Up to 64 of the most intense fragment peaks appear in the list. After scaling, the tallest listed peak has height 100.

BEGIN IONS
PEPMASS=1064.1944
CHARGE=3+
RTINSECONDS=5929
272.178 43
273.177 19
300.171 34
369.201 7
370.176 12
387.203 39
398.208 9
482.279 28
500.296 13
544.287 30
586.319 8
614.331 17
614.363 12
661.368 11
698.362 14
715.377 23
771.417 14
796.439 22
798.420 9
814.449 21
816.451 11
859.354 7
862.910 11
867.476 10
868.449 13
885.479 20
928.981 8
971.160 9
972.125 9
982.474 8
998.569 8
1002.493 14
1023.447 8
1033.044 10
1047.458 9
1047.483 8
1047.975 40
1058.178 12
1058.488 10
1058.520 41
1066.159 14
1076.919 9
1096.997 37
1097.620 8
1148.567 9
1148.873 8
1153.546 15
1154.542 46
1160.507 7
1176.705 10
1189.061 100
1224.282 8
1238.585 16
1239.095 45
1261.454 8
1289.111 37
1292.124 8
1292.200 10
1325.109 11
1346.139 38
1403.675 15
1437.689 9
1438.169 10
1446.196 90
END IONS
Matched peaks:
* 272.178 = a2
* 300.171 = b2
* 387.203 = b3
* 482.279 = b4-H2O
* 500.296 = b4
* 614.331 = b5
* 698.362 = b6-NH3
* 715.377 = b6
* 796.439 = b7-H2O
* 814.449 = b7
* 867.476 = b8-H2O
* 868.449 = b8-NH3
* 885.479 = b8
* 998.569 = b9
* 1047.458 = y18 2+
* 1058.178 = p-H2O 3+
* 1058.520 = p-NH3 3+
* 1096.997 = y19 2+
* 1097.620 = b10
* 1153.546 = y20 2+
* 1189.061 = y21 2+
* 1238.585 = y22 2+
* 1239.095 = y22 2+ 13C
* 1289.111 = y23 2+
* 1346.139 = y24 2+
* 1437.689 = y26-NH3 2+
* 1446.196 = y26 2+
Peptide call: WISLNTVALVTDNAVYHWSM(+15.99)EGESQPVK (90%)
PTMs: oxidation on M20
Calculated mass: 3189.5441 Da
Intensity explained: 63%
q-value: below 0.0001
From protein: Clathrin heavy chain 1 (CLTC, Q00610)
Residues: 113-140
Observed mass: 3189.561 Da
Order taken from the database: W1-I2, T11-K28

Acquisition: Sample origin: Homo sapiens. Sample details: material: cerebral cortex; clinical group: Alzheimer disease; extract: sarkosyl-insoluble fraction. Proteolytic enzyme: trypsin. MS/MS acquired on timsTOF Pro.